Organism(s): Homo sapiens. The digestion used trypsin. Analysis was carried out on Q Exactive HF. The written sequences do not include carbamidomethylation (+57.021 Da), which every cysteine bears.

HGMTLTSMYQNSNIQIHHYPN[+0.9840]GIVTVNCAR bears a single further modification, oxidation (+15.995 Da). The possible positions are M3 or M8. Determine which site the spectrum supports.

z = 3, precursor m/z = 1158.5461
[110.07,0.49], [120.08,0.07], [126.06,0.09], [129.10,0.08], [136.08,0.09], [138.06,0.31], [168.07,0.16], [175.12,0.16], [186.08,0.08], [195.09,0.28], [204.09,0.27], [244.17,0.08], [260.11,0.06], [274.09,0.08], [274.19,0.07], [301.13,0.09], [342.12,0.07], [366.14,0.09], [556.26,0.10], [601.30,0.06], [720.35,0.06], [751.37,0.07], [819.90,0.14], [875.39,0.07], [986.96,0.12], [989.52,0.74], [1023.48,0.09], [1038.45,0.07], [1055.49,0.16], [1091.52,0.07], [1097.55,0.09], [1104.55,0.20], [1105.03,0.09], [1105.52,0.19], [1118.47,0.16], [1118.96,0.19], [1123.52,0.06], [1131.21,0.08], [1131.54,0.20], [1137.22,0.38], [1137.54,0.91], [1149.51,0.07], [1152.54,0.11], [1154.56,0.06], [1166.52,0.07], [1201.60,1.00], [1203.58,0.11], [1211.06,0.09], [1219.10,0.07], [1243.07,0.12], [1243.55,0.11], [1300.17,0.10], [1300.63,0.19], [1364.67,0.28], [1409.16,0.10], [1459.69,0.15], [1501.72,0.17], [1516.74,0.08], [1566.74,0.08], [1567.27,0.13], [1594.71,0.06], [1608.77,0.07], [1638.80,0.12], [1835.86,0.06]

A fit to b5+ at 556.26, y24++ at 1409.16 and y25++ at 1459.69 is obtained with M3 and not with M8. M3 is the site: HGM[+15.9949]TLTSMYQNSNIQIHHYPN[+0.9840]GIVTVNCAR.

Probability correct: 98%
Peak identities: 110.07 is imm H | 136.08 is imm Y | 175.12 is y1+ | 195.09 is b2+ | 301.13 is int HY | 342.12 is b3+ | 556.26 is b5+ | 601.30 is y11++ | 720.35 is y6+ | 751.37 is y13++ | 819.90 is y14++ | 875.39 is b8+ | 986.96 is b17++ | 989.52 is y9+ | 1038.45 is b9+ | 1055.49 is b18++ | 1097.55 is y19++ | 1104.55 is y10+ | 1137.22 is prec-CH4SO+++ | 1137.54 is prec-CH4SO+++ 13C | 1152.54 is prec-H2O+++ | 1154.56 is y20++ | 1166.52 is b10+ | 1201.60 is y11+ | 1243.07 is b21++ | 1364.67 is y12+ | 1409.16 is y24++ | 1459.69 is y25++ | 1501.72 is y13+ | 1566.74 is y27++ | 1594.71 is b14+ | 1638.80 is y14+ | 1835.86 is b16+